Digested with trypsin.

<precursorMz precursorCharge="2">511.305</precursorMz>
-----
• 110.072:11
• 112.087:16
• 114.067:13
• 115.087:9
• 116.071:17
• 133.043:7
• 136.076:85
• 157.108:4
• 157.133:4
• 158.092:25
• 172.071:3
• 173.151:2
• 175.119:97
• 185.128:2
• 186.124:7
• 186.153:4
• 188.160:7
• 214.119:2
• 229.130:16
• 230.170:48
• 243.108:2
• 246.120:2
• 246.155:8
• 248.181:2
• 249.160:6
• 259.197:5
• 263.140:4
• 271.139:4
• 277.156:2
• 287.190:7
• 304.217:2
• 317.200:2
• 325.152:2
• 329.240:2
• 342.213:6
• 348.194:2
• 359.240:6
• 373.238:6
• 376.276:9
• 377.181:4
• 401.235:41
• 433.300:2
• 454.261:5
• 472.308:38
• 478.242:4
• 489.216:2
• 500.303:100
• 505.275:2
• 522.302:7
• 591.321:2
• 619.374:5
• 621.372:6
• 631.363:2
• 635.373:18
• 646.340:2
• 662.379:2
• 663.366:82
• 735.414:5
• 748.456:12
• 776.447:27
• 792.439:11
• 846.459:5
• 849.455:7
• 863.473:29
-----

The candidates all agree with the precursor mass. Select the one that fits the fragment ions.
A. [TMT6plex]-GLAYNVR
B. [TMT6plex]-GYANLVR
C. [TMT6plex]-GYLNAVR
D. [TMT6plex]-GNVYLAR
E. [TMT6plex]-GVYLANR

Which one? D, [TMT6plex]-GNVYLAR. In terms of matched b and y ions, the counts are 3 for A, 3 for B, 3 for C, 11 for D and 3 for E.

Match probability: 99%
Annotation:
* 500.303 = b3
* 175.119 = y1
* 136.076 = Imm-Y
* 663.366 = b4
* 230.170 = whole tag
* 401.235 = b2
* 472.308 = a3
* 776.447 = b5
* 158.092 = y1-17
* 635.373 = a4
* 112.087 = Imm-R-17
* 229.130 = y2-17
* 748.456 = a5
* 246.155 = y2
* 287.190 = b1
* 186.124 = internal-NV-28
* 522.302 = y4
* 249.160 = internal-YL-28
* 342.213 = y3-17
* 373.238 = a2
* 621.372 = y5
* 359.240 = y3
* 259.197 = a1
* 735.414 = y6
* 157.133 = internal-LA-28
* 157.108 = y1-18
* 263.140 = internal-VY
* 377.181 = internal-NVY
* 185.128 = internal-LA
* 505.275 = y4-17
* 277.156 = internal-YL
* 214.119 = internal-NV
* 646.340 = b4-17
* 348.194 = internal-YLA